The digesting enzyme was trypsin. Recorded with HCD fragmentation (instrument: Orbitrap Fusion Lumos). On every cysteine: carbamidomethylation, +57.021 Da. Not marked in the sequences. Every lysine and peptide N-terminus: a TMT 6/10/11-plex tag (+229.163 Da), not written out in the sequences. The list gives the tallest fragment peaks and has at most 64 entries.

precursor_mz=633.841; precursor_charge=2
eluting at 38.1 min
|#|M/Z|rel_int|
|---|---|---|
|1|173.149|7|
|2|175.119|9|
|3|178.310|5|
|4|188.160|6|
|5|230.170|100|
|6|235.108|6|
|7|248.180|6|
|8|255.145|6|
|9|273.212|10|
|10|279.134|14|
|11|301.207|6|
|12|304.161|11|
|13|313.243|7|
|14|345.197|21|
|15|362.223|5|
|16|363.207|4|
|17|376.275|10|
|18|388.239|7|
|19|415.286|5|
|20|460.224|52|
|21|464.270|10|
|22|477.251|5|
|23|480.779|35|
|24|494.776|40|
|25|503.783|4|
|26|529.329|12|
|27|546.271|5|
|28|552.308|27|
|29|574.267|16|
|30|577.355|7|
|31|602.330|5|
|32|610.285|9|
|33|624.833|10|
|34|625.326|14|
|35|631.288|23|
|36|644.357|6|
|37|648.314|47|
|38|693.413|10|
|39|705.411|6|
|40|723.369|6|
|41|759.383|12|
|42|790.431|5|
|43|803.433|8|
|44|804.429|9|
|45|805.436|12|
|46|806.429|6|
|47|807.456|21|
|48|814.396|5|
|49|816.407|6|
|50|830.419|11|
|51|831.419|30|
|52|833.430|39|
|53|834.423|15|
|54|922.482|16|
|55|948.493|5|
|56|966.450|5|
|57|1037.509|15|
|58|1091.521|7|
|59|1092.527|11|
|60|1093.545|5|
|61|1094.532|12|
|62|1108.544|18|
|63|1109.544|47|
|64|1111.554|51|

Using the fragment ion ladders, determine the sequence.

The precursor has m/z 633.841 and charge 2+, which gives a neutral mass of 1265.667 Da.

From the C-terminus, the y series, with water plus one proton (19.018) as its origin:
y2 279.134: +260.116 = maybe L/I + M(+15.99), or P + Y; order not shown
y4 693.413: +414.279 = maybe G + K(+229.16); order not shown
y5 807.456: +114.043 = N
y6 922.482: +115.026 = D
Beyond the last y ion, up to the whole peptide (MH+): 344.19 = D with the terminal +229.16

From a start of one proton (1.007), the b ions read from the N-terminal end:
b1 345.197: +344.190 = D with the terminal +229.16
b2 460.224: +115.027 = D
b3 574.267: +114.043 = N
b4 631.288: +57.021 = G
Delta mass, final b ion to full peptide (MH+ minus water): 617.38 = residues not identified by this step

Given the precursor mass, the b ion at 631.288 and the y ion at 279.134 break bonds that are 357.26 apart: K(+229.16)

Reading, N- to C-terminus: DDNGK[gap 260.116] (unresolved stretches are given as masses).

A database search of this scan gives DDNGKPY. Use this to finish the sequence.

260.116 = PY (calculated 260.116)
Total: 1265.666 Da calculated, 1265.667 Da from the precursor.

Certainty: 0.98
Peak annotations:
mz,ion
230.170,cleaved tag
279.134,y2
345.197,b1
460.224,b2
494.776,b5²⁺
529.329,NGK internal
546.271,a3
574.267,b3
624.833,precursor-H2O²⁺
625.326,precursor-NH3²⁺
631.288,b4
644.357,DNGK internal
693.413,y4
790.431,y5-NH3
807.456,y5
922.482,y6